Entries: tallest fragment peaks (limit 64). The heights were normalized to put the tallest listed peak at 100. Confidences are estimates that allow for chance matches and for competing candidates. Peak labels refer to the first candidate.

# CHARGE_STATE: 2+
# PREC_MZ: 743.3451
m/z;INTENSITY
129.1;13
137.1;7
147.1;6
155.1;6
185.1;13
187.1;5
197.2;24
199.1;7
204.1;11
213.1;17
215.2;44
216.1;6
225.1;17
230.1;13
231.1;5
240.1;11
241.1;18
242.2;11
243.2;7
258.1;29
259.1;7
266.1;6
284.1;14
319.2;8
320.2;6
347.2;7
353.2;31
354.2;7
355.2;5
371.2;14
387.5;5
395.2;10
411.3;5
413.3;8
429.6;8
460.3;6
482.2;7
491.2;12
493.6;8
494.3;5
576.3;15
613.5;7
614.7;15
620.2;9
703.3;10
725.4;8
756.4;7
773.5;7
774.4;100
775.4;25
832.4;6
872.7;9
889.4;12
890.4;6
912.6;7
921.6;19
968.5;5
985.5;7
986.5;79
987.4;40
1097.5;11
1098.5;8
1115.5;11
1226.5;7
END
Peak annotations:
155.1	y1
284.1	y2
413.3	y3
576.3	y4
774.4	y6
889.4	y7
986.5	y8
493.6	y8 2+
1115.5	y9
243.2	b2
371.2	b3
137.1	y1-H2O
266.1	y2-H2O
395.2	y3-H2O
756.4	y6-H2O
968.5	y8-H2O
1097.5	y9-H2O
1226.5	y10-NH3
225.1	b2-H2O
353.2	b3-H2O
482.2	b4-H2O
215.2	a2
775.4	y6 13C
890.4	y7 13C
987.4	y8 13C
Candidates, best first:
1. EIQEPDPTYEEK(+8) (99%)
Modifications: a heavy SILAC label on K12
Molecular formula: C58[13C]6H96N12[15N]2O26
Mass error: -0.4 ppm
Intensity explained: 56%
Bonds covered: 9 of 11
Source protein: SWI/SNF-related matrix-associated actin-dependent regulator of chromatin subfamily A member 5 (SMARCA5, O60264)
Protein positions: 72-83
Observed mass: 1484.676 Da

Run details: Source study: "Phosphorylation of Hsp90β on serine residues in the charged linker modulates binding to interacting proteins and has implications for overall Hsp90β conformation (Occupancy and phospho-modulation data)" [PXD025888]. Organism(s): Homo sapiens. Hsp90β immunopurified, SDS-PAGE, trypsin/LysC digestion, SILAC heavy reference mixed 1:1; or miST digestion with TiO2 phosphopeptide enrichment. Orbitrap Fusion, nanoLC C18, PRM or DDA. Measurements were performed with Orbitrap Fusion as the instrument. Fragment m/z values are accurate only to about 0.5.